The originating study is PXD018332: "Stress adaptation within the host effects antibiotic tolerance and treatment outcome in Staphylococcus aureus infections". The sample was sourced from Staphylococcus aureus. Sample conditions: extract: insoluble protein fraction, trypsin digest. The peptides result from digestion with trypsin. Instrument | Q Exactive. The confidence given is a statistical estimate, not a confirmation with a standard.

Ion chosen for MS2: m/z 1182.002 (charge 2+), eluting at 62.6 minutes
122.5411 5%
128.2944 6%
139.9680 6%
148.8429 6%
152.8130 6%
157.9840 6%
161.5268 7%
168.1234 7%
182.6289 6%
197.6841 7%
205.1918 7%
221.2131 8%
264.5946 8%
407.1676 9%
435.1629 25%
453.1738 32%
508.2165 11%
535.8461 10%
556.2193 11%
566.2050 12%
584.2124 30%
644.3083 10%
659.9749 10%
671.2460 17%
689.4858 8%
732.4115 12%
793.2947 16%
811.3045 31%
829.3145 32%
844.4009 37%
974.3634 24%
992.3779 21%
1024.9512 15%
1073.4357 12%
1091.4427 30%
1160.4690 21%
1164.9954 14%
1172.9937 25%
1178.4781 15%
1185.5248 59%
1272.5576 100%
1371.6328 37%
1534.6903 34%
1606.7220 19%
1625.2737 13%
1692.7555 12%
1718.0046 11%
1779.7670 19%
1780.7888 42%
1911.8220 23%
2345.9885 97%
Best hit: EGEHMSSAYVSPEDFYEVMR - probable
Formula: C102H147N25O36S2
Theoretical neutral mass: 2361.9882 Da
Backbone bonds with an ion: 8 of 19
Measured neutral mass: 2361.989 Da
Peak labels: 435.16 [b4-18]; 453.17 [b4]; 556.22 [a5]; 566.21 [b5-18]; 584.21 [b5]; 671.25 [b6]; 811.30 [b8-18]; 829.31 [b8]; 844.40 [y6]; 974.36 [b9-18]; 992.38 [b9]; 1073.44 [b10-18]; 1091.44 [b10]; 1160.47 [b11-18]; 1172.99 [p-18^2+]; 1178.48 [b11]; 1185.52 [y9]; 1272.56 [y10]; 1371.63 [y11]; 1534.69 [y12]; 1692.76 [y14]